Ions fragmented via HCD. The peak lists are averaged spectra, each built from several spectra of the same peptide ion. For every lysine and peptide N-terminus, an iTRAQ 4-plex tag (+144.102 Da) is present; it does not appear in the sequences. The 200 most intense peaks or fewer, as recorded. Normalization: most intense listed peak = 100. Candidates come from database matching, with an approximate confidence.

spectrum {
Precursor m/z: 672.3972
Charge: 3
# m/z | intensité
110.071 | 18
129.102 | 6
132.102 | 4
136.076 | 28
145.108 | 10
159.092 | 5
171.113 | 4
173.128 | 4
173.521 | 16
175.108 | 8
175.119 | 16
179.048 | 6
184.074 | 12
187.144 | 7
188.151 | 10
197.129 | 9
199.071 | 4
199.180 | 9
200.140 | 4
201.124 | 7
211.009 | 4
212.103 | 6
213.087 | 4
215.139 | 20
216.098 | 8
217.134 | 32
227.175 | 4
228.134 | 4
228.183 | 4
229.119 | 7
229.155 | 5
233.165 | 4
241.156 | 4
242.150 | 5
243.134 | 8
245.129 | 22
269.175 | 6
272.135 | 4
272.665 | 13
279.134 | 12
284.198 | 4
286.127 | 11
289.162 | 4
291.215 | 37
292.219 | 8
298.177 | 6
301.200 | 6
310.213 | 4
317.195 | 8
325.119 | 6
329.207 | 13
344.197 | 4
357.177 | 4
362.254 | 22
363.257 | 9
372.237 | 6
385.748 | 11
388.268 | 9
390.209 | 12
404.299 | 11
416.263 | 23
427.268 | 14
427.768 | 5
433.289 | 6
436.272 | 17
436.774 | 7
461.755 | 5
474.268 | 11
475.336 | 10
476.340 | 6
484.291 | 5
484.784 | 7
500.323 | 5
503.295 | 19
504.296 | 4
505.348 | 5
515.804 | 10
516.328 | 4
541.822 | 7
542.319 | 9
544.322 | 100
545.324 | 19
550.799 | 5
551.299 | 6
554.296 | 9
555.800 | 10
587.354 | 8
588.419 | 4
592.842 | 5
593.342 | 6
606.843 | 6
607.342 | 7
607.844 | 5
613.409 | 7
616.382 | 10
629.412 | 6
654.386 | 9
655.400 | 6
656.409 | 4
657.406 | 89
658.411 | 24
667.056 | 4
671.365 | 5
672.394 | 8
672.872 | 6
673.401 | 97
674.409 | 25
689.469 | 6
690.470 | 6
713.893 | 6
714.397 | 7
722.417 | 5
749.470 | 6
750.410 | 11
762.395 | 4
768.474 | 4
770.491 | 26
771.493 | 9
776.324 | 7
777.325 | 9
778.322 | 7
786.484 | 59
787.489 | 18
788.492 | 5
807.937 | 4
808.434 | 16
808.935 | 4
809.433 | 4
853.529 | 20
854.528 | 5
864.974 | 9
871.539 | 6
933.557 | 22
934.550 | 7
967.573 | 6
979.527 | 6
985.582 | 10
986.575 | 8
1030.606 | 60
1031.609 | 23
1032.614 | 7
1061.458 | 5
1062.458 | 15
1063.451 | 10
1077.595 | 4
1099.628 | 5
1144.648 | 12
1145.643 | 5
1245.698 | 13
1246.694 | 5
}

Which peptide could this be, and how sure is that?
#1 ATVQLITNPFIGLLTNR (prob. 0.99)

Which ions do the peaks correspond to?
544.322 (b(4)); 657.406 (b(5)); 1030.606 (y(9)); 786.484 (y(7)); 217.134 (int. PF-CO); 770.491 (b(6)); 658.411 (b(5)+i); 1031.609 (y(9)+i); 416.263 (b(3)); 933.557 (y(8)); 245.129 (int. PF); 215.139 (int. IT); 853.529 (b(7)-H2O); 545.324 (b(4)+i); 503.295 (y(4)); 787.489 (y(7)+i); 175.119 (y(1)); 1245.698 (y(11)); 390.209 (y(3)); 1144.648 (y(10)); 188.151 (a(1)); 985.582 (b(8)); 616.382 (y(5)); 145.108 (whole tag); 515.804 (y(9)^2); 197.129 (int. IT-H2O); 388.268 (a(3)); 771.493 (b(6)+i); 199.180 (int. LI-CO); 317.195 (b(2)); 672.394 (prec^3); 986.575 (b(8)+i); 216.098 (int. TN); 1032.614 (y(9)+2i); 187.144 (int. IT-CO); 201.124 (int. TV); 934.550 (y(8)+i); 212.103 (int. NP); 629.412 (a(5)); 871.539 (b(7)); 967.573 (b(8)-H2O); 242.150 (int. QL); 1145.643 (y(10)+i); 854.528 (b(7)-H2O+i); 788.492 (y(7)+2i); 1246.694 (y(11)+i); 516.328 (a(4)); 228.134 (int. VQ); 227.175 (int. LI); 272.135 (y(2)-NH3); 200.140 (int. VQ-CO); 289.162 (y(2)); 173.128 (int. TV-CO); 171.113 (int. IG); 768.474 (y(7)-H2O); 504.296 (y(4)+i); 284.198 (int. IGL)